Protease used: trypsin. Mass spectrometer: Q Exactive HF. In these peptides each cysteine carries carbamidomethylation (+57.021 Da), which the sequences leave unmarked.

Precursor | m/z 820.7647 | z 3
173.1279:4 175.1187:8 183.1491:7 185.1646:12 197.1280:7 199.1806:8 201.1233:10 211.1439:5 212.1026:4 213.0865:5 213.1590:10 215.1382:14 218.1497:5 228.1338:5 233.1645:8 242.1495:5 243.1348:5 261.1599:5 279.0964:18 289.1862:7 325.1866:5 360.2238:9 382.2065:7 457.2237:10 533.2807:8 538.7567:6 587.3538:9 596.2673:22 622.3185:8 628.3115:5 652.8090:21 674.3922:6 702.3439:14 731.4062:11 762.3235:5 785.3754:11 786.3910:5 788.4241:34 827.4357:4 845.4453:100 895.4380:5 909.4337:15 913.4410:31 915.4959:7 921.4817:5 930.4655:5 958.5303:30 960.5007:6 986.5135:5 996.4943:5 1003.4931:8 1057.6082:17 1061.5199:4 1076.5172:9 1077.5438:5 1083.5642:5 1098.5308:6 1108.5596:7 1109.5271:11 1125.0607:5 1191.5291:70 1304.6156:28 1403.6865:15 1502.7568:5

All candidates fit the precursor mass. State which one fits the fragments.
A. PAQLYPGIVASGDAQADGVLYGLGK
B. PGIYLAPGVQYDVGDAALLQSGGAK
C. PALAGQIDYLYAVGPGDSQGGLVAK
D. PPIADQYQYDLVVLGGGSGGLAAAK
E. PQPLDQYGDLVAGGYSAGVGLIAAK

D - PPIADQYQYDLVVLGGGSGGLAAAK.

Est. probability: 0.99
Fragment annotation: 183.1491 [int PI-CO], 185.1646 [int LV-CO], 201.1233 [y2-NH3], 211.1439 [int PI], 213.1590 [int LV], 218.1497 [y2], 228.1338 [int LGG], 242.1495 [int GLA], 279.0964 [int YD], 289.1862 [y3], 360.2238 [y4], 587.3538 [y7], 622.3185 [b6], 674.3922 [y8], 731.4062 [y9], 785.3754 [b7], 788.4241 [y10], 827.4357 [y11-H2O], 845.4453 [y11], 895.4380 [b8-H2O], 913.4410 [b8], 958.5303 [y12], 1057.6082 [y13], 1076.5172 [b9], 1125.0607 [y23-NH3^2], 1191.5291 [b10], 1304.6156 [b11], 1403.6865 [b12], 1502.7568 [b13]